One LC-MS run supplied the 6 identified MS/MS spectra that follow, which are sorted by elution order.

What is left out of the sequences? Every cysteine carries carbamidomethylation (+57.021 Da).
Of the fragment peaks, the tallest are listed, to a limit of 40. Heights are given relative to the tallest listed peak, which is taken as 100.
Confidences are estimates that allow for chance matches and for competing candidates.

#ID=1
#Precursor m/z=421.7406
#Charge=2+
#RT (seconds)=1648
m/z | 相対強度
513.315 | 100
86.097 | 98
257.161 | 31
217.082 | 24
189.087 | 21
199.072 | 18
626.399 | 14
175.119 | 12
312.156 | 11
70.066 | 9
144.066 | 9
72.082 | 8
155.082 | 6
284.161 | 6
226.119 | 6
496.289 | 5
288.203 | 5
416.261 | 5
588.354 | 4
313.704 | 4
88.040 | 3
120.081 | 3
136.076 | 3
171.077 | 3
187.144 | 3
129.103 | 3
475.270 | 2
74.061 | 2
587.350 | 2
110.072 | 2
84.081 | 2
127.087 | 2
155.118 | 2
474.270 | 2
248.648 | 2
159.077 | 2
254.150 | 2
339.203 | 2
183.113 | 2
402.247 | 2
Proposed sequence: DTLPQLR 99%
PTMs: none
Elemental formula: C36H63N11O12
What each peak is: 70.066 (imm(P)); 74.061 (imm(T)); 86.097 (imm(L/I)); 88.040 (a1); 175.119 (y1); 189.087 (a2); 199.072 (b2-H2O); 217.082 (b2); 226.119 (internal-PQ); 248.648 (y4-NH3^2+); 257.161 (y4^2+); 288.203 (y2); 312.156 (b3-H2O); 313.704 (y5^2+); 339.203 (internal-LPQ); 416.261 (y3); 496.289 (y4-NH3); 513.315 (y4); 626.399 (y5)

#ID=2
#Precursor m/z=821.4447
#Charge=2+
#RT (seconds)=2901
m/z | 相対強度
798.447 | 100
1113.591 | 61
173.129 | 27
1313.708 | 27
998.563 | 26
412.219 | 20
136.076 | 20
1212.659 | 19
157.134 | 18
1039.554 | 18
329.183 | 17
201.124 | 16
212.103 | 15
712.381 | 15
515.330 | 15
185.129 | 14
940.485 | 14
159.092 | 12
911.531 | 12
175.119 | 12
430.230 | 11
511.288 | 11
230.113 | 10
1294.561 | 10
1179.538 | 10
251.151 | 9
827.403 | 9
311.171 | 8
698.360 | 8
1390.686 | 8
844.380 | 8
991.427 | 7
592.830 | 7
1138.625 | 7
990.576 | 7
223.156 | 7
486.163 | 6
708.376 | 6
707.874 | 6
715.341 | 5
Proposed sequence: TVQTVDSLPADLAGVR 99%
PTMs: none
Elemental formula: C70H120N20O25
What each peak is: 157.134 (internal-LA-CO); 173.129 (a2); 175.119 (y1); 185.129 (internal-LA); 201.124 (b2); 212.103 (internal-QT-H2O); 230.113 (internal-QT); 311.171 (b3-H2O); 329.183 (b3); 412.219 (b4-H2O); 430.230 (b4); 511.288 (b5-H2O); 515.330 (y5); 712.381 (y14-H2O^2+); 798.447 (y8); 911.531 (y9); 998.563 (y10); 1113.591 (y11); 1212.659 (y12); 1313.708 (y13)

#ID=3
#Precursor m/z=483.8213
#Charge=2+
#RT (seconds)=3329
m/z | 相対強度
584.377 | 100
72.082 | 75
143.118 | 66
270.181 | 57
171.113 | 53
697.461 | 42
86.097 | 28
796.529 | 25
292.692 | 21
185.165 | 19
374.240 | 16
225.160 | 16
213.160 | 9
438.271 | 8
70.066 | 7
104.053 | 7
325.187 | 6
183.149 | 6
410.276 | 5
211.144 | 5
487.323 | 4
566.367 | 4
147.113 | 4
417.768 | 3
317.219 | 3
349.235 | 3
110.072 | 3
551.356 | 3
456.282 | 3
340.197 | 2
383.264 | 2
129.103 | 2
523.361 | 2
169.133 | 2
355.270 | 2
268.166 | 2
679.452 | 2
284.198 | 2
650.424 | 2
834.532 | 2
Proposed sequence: GLVLPIGGLK 99%
PTMs: none
Elemental formula: C46H83N11O11
What each peak is: 70.066 (imm(P)); 72.082 (imm(V)); 86.097 (imm(L/I)); 129.103 (y1-H2O); 143.118 (a2); 147.113 (y1); 171.113 (b2); 183.149 (internal-LP-CO); 185.165 (internal-LV-CO); 211.144 (internal-LP); 213.160 (internal-LV); 268.166 (internal-PIG); 270.181 (b3); 292.692 (y6^2+); 317.219 (y3); 325.187 (internal-PIGG); 349.235 (y7^2+); 355.270 (a4); 374.240 (y4); 383.264 (b4); 438.271 (internal-PIGGL); 487.323 (y5); 584.377 (y6); 650.424 (b7); 697.461 (y7); 796.529 (y8)

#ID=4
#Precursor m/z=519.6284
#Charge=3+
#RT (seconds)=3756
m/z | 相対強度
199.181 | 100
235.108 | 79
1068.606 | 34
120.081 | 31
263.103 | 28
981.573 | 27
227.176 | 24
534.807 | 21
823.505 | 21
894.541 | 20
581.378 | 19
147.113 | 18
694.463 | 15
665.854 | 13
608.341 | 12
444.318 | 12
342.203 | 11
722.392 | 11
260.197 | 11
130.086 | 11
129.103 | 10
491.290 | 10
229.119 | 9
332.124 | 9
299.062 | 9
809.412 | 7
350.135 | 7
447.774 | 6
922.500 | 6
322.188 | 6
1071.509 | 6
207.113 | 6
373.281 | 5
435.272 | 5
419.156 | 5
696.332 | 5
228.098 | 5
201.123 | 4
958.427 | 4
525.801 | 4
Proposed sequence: LLDFSSAEIHALLK 99%
PTMs: none
Elemental formula: C72H117N17O21
What each peak is: 120.081 (imm(F)); 129.103 (y1-H2O); 130.086 (y1-NH3); 147.113 (y1); 199.181 (a2); 201.123 (internal-LD-CO); 207.113 (internal-FS-CO); 227.176 (b2); 229.119 (internal-LD); 235.108 (internal-FS); 260.197 (y2); 263.103 (internal-DF); 322.188 (internal-IHA); 332.124 (internal-DFS-H2O); 342.203 (b3); 350.135 (internal-DFS); 373.281 (y3); 435.272 (internal-IHAL); 444.318 (y4); 447.774 (y8^2+); 491.290 (y9^2+); 525.801 (y10-H2O^2+); 534.807 (y10^2+); 581.378 (y5); 608.341 (y11^2+); 665.854 (y12^2+); 694.463 (y6); 722.392 (y13^2+); 823.505 (y7); 894.541 (y8); 981.573 (y9); 1068.606 (y10)

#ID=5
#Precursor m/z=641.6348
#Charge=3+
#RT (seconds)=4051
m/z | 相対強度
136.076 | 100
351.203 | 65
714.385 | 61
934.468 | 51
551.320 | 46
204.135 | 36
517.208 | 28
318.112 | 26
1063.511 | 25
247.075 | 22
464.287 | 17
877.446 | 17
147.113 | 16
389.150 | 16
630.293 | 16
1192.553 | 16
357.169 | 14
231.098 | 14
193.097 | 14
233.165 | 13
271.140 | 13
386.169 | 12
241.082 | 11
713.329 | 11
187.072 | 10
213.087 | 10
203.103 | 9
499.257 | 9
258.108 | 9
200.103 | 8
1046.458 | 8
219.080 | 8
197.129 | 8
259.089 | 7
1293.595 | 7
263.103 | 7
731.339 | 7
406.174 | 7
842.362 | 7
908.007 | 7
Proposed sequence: MDAAQLTEEGYYSIFGK 99%
PTMs: none
Elemental formula: C86H127N19O29S
What each peak is: 136.076 (imm(Y)); 147.113 (y1); 187.072 (internal-DA); 200.103 (internal-AQ); 203.103 (internal-TE-CO); 204.135 (y2); 213.087 (internal-TE-H2O); 219.080 (a2); 231.098 (internal-TE); 241.082 (internal-EE-H2O); 247.075 (b2); 258.108 (internal-DAA); 259.089 (internal-EE); 271.140 (internal-AAQ); 318.112 (b3); 351.203 (y3); 386.169 (internal-DAAQ); 389.150 (b4); 464.287 (y4); 517.208 (b5); 551.320 (y5); 630.293 (b6); 713.329 (b7-H2O); 714.385 (y6); 731.339 (b7); 877.446 (y7); 934.468 (y8); 1063.511 (y9); 1192.553 (y10); 1293.595 (y11)

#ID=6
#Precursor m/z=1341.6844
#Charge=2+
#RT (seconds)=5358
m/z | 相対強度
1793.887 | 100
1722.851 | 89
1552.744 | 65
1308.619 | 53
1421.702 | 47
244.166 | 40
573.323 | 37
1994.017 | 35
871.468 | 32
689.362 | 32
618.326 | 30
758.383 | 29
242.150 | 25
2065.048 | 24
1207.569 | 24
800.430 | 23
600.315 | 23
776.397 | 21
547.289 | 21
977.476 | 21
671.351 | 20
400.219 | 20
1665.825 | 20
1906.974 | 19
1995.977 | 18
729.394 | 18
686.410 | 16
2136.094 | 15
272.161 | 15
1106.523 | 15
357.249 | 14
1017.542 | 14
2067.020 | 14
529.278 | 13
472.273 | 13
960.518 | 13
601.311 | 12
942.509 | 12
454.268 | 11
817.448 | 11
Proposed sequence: SALQFAASIAGLMITTECMITDLPK 99%
PTMs: only the fixed ones
Elemental formula: C117H196N28O37S3
What each peak is: 242.150 (internal-LQ); 244.166 (y2); 272.161 (b3); 357.249 (y3); 400.219 (b4); 454.268 (y4-H2O); 472.273 (y4); 529.278 (b5-H2O); 547.289 (b5); 573.323 (y5); 600.315 (b6-H2O); 601.311 (b6-H2O 13C); 618.326 (b6); 671.351 (b7-H2O); 686.410 (y6); 689.362 (b7); 758.383 (b8-H2O); 776.397 (b8); 800.430 (y7-NH3); 817.448 (y7); 871.468 (b9-H2O); 942.509 (b10-H2O); 960.518 (b10); 977.476 (y8); 1017.542 (b11); 1106.523 (y9); 1207.569 (y10); 1308.619 (y11); 1421.702 (y12); 1552.744 (y13); 1665.825 (y14); 1722.851 (y15); 1793.887 (y16); 1906.974 (y17); 1994.017 (y18); 2065.048 (y19); 2136.094 (y20)

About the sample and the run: The sample originates from Photorhabdus laumondii. Proteolytic enzyme: trypsin. Data acquired on Q Exactive.